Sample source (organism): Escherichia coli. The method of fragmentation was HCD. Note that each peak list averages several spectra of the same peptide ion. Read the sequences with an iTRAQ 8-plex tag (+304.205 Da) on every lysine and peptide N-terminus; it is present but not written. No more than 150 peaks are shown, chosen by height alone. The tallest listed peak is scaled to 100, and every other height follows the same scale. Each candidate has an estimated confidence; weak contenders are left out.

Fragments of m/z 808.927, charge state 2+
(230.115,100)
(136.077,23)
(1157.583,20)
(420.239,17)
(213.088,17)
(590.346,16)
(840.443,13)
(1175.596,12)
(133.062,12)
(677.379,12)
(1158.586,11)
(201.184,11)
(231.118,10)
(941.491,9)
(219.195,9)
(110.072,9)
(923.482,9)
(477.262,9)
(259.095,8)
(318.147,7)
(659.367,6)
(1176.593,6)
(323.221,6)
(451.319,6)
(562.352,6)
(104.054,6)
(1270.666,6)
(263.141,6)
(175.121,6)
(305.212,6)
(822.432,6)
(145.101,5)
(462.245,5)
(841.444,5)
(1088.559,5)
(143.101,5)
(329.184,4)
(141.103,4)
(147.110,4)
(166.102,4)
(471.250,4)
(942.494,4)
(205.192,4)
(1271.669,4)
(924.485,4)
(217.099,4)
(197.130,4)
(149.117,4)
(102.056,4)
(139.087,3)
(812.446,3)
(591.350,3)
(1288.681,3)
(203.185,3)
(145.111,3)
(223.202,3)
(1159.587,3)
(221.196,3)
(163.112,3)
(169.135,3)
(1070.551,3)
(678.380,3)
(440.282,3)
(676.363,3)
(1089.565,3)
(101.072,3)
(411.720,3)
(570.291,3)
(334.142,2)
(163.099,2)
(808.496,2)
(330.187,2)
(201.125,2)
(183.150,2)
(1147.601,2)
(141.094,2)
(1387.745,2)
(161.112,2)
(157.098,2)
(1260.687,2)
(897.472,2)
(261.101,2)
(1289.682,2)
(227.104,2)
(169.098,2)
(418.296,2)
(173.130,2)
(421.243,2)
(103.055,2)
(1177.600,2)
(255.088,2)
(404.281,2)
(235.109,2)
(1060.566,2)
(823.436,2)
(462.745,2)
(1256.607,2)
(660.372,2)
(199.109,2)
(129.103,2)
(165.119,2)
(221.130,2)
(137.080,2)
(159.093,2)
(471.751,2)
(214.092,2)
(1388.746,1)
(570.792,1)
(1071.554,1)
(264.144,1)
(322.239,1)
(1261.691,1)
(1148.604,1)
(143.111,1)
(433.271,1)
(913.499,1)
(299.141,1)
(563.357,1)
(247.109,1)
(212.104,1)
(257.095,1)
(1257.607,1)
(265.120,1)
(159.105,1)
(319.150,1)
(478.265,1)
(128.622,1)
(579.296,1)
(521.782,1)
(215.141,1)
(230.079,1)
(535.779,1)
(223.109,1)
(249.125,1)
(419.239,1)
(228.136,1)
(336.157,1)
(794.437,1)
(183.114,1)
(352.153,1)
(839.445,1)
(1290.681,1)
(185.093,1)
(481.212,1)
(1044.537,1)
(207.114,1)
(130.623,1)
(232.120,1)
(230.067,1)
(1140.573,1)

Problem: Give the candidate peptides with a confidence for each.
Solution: DGISYTFSIVPN [high]

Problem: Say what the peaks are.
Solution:
230.115  y2+
136.077  immonium Y
1157.583  b8-H2O+
420.239  b1+
213.088  y2-NH3+
590.346  b3+
840.443  b5+
1175.596  b8+
133.062  y1+
677.379  b4+
1158.586  b8-H2O+ iso1
231.118  int TF-H2O
941.491  b6+
923.482  b6-H2O+
477.262  b2+
318.147  int TFS-H2O
659.367  b4-H2O+
1176.593  b8+ iso1
562.352  a3+
1270.666  b9-H2O+
305.212  cleaved tag
822.432  b5-H2O+
841.444  b5+ iso1
1088.559  b7+
329.184  y3+
942.494  b6+ iso1
1271.669  b9-H2O+ iso1
924.485  b6-H2O+ iso1
217.099  int FS-H2O
197.130  int VP
812.446  a5+
591.350  b3+ iso1
1288.681  b9+
1159.587  b8-H2O+ iso2
169.135  int VP-CO
1070.551  b7-H2O+
678.380  b4+ iso1
676.363  y6+
1089.565  b7+ iso1
334.142  int SYT-H2O
201.125  int IS
1147.601  a8+
1387.745  b10+
1260.687  a9+
1289.682  b9+ iso1
173.130  int IS-CO
421.243  b1+ iso1
1177.600  b8+ iso2
235.109  int FS
1060.566  a7+
823.436  b5-H2O+ iso1
660.372  b4-H2O+ iso1
221.130  int TF-CO
137.080  immonium Y iso1
214.092  y2-NH3+ iso1
1388.746  b10+ iso1
1071.554  b7-H2O+ iso1
1261.691  a9+ iso1
1148.604  a8+ iso1
913.499  a6+
563.357  a3+ iso1
247.109  int YT-H2O
212.104  y2-H2O+
265.120  int YT
319.150  int TFS-H2O iso1
478.265  b2+ iso1
249.125  int TF
336.157  int TFS
183.114  int IS-H2O
352.153  int SYT
1290.681  b9+ iso2
207.114  int FS-CO
232.120  int TF-H2O iso1